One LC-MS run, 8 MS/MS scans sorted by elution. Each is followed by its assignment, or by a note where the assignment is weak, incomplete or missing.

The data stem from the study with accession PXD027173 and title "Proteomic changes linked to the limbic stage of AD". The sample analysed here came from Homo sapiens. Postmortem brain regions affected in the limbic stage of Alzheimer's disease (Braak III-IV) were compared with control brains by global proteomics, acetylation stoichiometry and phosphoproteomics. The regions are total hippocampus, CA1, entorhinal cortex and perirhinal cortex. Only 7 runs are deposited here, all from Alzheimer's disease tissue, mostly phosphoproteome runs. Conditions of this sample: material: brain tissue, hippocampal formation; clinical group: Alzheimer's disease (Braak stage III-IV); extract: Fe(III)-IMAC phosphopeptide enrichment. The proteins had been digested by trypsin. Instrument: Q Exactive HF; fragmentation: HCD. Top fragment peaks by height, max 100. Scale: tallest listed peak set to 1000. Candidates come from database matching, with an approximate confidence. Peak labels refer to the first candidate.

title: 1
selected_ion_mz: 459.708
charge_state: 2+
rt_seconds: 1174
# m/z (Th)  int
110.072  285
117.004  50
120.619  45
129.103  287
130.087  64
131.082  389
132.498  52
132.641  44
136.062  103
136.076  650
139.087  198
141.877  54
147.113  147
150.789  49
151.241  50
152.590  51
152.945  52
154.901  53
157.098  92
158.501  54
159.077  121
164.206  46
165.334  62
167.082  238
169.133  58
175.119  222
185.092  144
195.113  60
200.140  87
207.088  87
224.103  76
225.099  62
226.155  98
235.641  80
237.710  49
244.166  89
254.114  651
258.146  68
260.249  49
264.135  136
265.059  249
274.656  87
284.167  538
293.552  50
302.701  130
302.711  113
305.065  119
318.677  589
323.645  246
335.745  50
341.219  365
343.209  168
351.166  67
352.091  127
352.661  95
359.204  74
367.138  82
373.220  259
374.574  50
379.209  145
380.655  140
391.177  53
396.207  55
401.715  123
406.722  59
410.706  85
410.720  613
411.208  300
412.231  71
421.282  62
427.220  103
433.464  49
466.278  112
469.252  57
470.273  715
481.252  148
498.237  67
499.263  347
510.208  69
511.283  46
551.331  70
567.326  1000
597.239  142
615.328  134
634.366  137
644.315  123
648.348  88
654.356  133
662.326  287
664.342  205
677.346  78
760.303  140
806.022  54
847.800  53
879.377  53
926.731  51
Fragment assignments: 175.12: y1, 373.22: y3, 470.27: y4, 235.64: y4++, 567.33: y5, 284.17: y5++, 654.36: y6, 265.06: b2, 352.09: b3, 318.68: y6-H2O++, 167.08: b2-H3PO4, 254.11: b3-H3PO4, 351.17: b4-H3PO4, 410.72: prec-H3PO4++
Call: S(ph)PSPPPTR - 0.90
Intensity explained: 37%

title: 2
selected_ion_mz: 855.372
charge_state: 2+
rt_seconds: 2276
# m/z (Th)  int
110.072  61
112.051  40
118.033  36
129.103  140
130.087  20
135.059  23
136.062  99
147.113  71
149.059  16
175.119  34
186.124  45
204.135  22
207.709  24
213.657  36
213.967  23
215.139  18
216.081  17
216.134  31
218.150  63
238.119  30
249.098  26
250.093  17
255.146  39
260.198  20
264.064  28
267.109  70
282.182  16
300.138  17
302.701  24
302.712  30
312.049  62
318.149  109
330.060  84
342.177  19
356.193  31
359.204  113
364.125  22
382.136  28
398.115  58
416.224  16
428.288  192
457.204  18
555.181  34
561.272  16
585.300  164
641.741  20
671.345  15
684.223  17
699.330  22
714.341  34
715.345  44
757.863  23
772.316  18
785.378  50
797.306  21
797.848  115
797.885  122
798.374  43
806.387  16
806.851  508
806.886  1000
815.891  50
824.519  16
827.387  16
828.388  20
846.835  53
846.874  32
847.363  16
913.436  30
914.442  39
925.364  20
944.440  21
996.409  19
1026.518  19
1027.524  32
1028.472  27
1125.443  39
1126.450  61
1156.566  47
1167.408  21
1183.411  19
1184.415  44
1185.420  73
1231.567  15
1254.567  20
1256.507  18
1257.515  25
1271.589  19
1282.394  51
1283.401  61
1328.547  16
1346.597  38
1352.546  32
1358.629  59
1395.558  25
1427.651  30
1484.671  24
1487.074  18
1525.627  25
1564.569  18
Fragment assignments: 175.12: y1, 359.20: y3, 585.30: y5, 714.34: y6, 785.38: y7, 913.44: y8, 1026.52: y9, 186.12: b2, 555.18: b5, 684.22: b6, 797.31: b7, 925.36: b8, 996.41: b9, 1125.44: b10, 255.15: b3-H2O, 342.18: b4-H3PO4, 457.20: b5-H3PO4, 699.33: b7-H3PO4, 827.39: b8-H3PO4, 806.39: prec-H3PO4++
Call: KGSS(ph)DELQAEPEPSR - 0.45; KGS(ph)SDELQAEPEPSR - 0.45
The fragments leave the site open.

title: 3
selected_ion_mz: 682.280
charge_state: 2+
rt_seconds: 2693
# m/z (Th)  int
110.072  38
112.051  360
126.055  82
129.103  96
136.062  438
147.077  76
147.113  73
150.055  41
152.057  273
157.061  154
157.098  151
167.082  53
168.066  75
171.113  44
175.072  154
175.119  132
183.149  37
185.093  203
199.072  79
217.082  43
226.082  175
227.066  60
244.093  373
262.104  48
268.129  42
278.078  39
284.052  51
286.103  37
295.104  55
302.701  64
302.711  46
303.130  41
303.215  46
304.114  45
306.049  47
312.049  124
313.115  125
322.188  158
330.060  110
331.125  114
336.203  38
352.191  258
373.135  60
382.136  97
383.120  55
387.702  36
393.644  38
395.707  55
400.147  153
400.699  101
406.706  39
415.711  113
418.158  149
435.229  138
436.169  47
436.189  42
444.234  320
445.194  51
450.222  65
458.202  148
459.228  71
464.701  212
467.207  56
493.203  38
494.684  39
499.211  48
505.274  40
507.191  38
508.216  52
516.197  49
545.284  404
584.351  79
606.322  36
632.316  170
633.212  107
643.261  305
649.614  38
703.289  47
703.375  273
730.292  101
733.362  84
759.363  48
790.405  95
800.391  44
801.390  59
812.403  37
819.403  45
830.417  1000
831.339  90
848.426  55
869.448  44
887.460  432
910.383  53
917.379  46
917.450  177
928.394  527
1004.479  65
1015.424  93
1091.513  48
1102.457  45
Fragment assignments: 175.12: y1, 322.19: y2, 643.26: y5, 730.29: y6, 831.34: y7, 928.39: y8, 464.70: y8++, 1015.42: y9, 508.22: y9++, 1102.46: y10, 175.07: b2, 262.10: b3, 436.17: b5, 545.28: y5-H3PO4, 632.32: y6-H3PO4, 733.36: y7-H3PO4, 830.42: y8-H3PO4, 910.38: y8-H2O, 415.71: y8-H3PO4++, 917.45: y9-H3PO4, 459.23: y9-H3PO4++, 499.21: y9-H2O++, 1004.48: y10-H3PO4, 1091.51: y11-H3PO4, 157.06: b2-H2O, 244.09: b3-H2O, 331.13: b4-H2O, 418.16: b5-H2O, 703.29: b8-H2O, 147.08: a2, 157.10: internal-SP-CO, 167.08: internal-SP-H2O, 185.09: internal-SP
Call: SSSSSPTSPGS(ph)FR - 0.99
Intensity explained: 47%

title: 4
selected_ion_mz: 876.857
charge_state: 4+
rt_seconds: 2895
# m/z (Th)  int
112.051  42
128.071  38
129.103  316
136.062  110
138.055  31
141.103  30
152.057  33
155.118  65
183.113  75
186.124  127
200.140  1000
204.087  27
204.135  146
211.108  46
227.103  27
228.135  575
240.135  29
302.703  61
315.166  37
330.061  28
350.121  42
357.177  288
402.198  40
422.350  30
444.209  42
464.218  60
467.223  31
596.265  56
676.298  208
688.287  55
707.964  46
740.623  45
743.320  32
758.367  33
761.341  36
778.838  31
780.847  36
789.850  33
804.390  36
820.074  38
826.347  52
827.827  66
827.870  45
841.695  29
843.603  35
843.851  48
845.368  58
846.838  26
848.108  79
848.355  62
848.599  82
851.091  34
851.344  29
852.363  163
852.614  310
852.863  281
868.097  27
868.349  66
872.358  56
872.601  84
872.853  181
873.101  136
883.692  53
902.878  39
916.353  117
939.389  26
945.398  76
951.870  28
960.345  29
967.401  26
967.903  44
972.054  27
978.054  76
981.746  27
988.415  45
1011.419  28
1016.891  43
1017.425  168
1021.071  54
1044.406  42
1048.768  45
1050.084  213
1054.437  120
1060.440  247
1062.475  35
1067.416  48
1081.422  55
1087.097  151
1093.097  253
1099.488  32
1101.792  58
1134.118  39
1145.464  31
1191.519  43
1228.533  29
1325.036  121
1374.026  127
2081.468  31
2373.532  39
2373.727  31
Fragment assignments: 204.14: y2, 464.22: y4, 676.30: y6, 804.39: y7, 467.22: y8++, 1062.48: y9, 1191.52: y10, 596.27: y10++, 951.87: y16++, 740.62: y19+++, 1374.03: y24++, 916.35: y24+++, 978.05: y26+++, 1021.07: y27+++, 1050.08: y28+++, 1093.10: y29+++, 820.07: y29++++, 228.14: b2, 357.18: b3, 444.21: b4, 758.37: b7, 1099.49: b10, 1228.53: b11, 129.10: y1-H2O, 186.12: y2-H2O, 315.17: y3-H2O, 688.29: y12-H3PO4++, 780.85: y14-H3PO4++, 845.37: y15-H3PO4++, 902.88: y16-H3PO4++, 967.40: y17-H3PO4++, 1325.04: y24-H3PO4++, 211.11: b2-NH3, 200.14: a2, 852.36: prec-H3PO4++++, 872.36: prec-H2O++++, 872.60: prec-NH3++++, 227.10: internal-PE, 402.20: internal-SEGK, 852.61: prec-H3PO4++++ isotope, 852.86: prec-H3PO4++++ 2nd isotope, 872.85: prec-NH3++++ isotope, 873.10: prec-NH3++++ 2nd isotope, 967.90: y17-H3PO4++ isotope
Call: NLESEGKPEDEGSTEDEGKS(ph)DEEEKPDMEGK - 0.99
Intensity explained: 66%

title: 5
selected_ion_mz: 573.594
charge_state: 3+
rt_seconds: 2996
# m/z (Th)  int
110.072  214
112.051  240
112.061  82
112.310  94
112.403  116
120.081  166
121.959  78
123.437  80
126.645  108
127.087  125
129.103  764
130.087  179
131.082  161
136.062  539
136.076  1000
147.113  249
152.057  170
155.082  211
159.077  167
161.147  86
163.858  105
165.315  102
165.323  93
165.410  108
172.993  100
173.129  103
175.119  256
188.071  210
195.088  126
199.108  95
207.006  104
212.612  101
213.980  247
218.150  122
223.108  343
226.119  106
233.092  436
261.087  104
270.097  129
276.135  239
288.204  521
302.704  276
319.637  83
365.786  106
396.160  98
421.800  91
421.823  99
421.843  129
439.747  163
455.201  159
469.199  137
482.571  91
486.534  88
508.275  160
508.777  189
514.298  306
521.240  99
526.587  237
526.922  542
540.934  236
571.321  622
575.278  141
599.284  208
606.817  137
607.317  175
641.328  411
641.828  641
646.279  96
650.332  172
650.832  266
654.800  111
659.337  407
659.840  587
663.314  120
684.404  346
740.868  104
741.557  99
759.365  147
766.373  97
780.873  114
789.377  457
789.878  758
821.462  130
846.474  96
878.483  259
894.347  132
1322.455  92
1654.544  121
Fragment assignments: 175.12: y1, 288.20: y2, 514.30: y4, 571.32: y5, 684.40: y6, 821.46: y7, 878.48: y8, 439.75: y8++, 508.28: y9++, 159.08: b2, 606.82: y11-H3PO4++, 650.33: y12-H3PO4++, 469.20: b9-H3PO4++, 131.08: a2, 540.93: prec-H3PO4+++, 110.07: H immonium, 136.08: Y immonium, 508.78: y9++ isotope, 607.32: y11-H3PO4++ isotope, 650.83: y12-H3PO4++ isotope
Call: ASYSS(ph)QHGHLGPELR - 0.85; AS(ph)YSSQHGHLGPELR - 0.10; ASYS(ph)SQHGHLGPELR - 0.05
The fragments leave the site open.
Intensity explained: 30%

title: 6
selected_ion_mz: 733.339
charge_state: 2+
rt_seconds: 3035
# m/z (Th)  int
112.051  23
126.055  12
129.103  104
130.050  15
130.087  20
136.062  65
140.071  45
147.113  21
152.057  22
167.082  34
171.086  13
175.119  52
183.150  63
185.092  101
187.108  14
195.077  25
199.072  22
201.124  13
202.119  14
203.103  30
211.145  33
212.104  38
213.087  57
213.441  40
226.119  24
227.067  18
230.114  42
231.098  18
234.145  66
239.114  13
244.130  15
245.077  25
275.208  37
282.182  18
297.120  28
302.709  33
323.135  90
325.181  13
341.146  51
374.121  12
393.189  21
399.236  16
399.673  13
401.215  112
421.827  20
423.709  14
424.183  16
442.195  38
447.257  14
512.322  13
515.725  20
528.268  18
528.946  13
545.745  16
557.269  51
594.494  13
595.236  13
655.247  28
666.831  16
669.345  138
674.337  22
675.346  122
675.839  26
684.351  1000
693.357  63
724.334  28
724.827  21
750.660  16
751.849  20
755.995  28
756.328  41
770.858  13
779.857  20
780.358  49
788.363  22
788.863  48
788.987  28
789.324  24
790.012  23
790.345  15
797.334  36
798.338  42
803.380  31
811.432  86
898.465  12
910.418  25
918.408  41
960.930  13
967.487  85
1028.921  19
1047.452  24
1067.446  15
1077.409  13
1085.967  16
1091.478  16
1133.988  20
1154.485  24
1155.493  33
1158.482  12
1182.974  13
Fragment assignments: 175.12: y1, 401.22: y3, 655.25: y5, 1067.45: y9, 399.24: b3, 512.32: b4, 811.43: b7, 898.47: b8, 557.27: y5-H3PO4, 967.49: b9-H3PO4, 1047.45: b9-H2O, 684.35: prec-H3PO4++, 724.33: prec-H2O++, 724.83: prec-NH3++
Call: RLEISPDSS(ph)PER - 0.95
Intensity explained: 37%

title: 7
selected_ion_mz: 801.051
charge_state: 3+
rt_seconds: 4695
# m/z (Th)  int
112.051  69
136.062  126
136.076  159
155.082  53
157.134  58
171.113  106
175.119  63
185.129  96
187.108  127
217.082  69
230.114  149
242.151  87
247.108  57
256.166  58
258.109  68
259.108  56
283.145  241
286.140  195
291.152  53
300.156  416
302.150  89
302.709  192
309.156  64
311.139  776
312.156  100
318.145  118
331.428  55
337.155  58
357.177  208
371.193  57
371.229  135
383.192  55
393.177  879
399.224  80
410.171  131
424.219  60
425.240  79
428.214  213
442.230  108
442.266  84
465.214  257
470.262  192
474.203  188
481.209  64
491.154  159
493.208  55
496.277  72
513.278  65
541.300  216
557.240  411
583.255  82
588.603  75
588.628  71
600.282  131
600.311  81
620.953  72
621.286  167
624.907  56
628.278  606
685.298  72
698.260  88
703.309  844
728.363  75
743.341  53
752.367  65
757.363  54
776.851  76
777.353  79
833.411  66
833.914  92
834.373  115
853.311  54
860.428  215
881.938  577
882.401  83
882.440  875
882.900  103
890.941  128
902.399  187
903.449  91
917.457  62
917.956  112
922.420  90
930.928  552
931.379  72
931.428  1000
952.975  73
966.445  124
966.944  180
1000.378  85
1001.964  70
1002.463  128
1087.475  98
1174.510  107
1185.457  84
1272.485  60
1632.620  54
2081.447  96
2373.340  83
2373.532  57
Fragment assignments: 175.12: y1, 513.28: y5, 600.31: y6, 860.43: y8, 776.85: y14++, 882.40: y17++, 930.93: y18++, 966.45: y19++, 1001.96: y20++, 185.13: b2, 300.16: b3, 399.22: b4, 470.26: b5, 541.30: b6, 833.41: y17-H3PO4++, 881.94: y18-H3PO4++, 922.42: y18-NH3++, 917.46: y19-H3PO4++, 952.98: y20-H3PO4++, 157.13: a2, 371.23: a4, 442.27: a5, 242.15: internal-VAA, 286.14: internal-ADV, 309.16: internal-PPGG, 357.18: internal-ADVA, 136.08: Y immonium, 777.35: y14++ isotope, 833.91: y17-H3PO4++ isotope, 882.44: y18-H3PO4++ isotope, 882.90: y17++ isotope, 917.96: y19-H3PO4++ isotope, 931.43: y18++ isotope, 966.94: y19++ isotope, 1002.46: y20++ isotope
Call: LADVAAPPGGPPPPHS(ph)PYSGPPSR - 0.90
Intensity explained: 42%

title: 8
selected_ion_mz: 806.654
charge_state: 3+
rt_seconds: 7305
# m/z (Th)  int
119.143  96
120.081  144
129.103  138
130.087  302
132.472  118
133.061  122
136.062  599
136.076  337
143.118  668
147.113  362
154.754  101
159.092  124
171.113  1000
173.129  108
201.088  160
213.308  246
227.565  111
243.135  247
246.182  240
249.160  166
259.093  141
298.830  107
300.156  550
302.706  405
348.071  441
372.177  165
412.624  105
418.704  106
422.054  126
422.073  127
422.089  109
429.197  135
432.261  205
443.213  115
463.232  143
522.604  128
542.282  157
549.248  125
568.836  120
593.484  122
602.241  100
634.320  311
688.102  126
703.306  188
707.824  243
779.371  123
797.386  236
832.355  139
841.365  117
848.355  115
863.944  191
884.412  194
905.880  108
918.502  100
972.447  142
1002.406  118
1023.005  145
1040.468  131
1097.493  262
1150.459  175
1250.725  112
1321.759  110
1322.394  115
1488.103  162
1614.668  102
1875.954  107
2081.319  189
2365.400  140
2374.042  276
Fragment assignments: 147.11: y1, 246.18: y2, 432.26: y3, 634.32: y5, 797.39: y6, 884.41: y7, 171.11: b2, 300.16: b3, 542.28: b5, 129.10: y1-H2O, 130.09: y1-NH3, 779.37: y6-H2O, 1040.47: y9-H3PO4, 1097.49: y10-H3PO4, 549.25: y10-H3PO4++, 143.12: a2, 372.18: internal-ELE, 443.21: internal-AELE, 136.08: Y immonium, 159.09: W immonium
Call: VAELEEEQS(ph)QGS(ph)SSYSDWVK - 0.70; VAELEEEQS(ph)QGSS(ph)SYSDWVK - 0.30
The fragments leave the site open.